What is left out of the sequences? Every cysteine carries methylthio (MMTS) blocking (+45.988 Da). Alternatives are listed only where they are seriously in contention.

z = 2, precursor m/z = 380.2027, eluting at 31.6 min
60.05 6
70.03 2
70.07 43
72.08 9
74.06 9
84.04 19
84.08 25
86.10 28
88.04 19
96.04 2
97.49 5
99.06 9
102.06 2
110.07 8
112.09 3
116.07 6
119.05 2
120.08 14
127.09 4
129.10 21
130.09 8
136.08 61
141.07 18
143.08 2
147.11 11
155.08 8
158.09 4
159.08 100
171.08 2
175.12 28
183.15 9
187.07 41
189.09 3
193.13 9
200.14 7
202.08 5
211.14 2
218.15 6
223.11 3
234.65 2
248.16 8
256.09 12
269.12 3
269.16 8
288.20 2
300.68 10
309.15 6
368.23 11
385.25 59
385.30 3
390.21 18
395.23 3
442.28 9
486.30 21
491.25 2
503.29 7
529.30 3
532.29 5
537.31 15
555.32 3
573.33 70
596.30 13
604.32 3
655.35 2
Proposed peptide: DASTPLR, probability 0.99
PTMs: none
Molecular formula: C31H54N10O12
Calculated monoisotopic mass: 758.3923 Da
Mass error: -1.9 ppm
Intensity explained: 56%
Bonds covered: 5 of 6
Organism: Saccharomyces cerevisiae
Neutral mass: 758.391 Da
Ions assigned: 60.05 immonium S, 70.07 immonium P, 74.06 immonium T, 86.10 immonium L/I, 88.04 a1, 112.09 immonium R-17, 158.09 y1-17, 159.08 a2, 171.08 ST-18 internal, 175.12 y1, 183.15 PL-28 internal, 187.07 b2, 189.09 ST internal, 211.14 PL internal, 234.65 y4-18^2, 256.09 b3-18, 288.20 y2, 368.23 y3-17, 385.25 y3, 486.30 y4, 555.32 y5-18, 573.33 y5

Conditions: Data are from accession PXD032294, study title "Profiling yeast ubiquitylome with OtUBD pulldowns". Organism(s): Saccharomyces cerevisiae. Recorded for this sample: material: whole cell lysate, affinity pulldown eluate; medium: YPD; time: mid-exponential phase. The protein sample was treated with trypsin for digestion. Instrument = Q Exactive.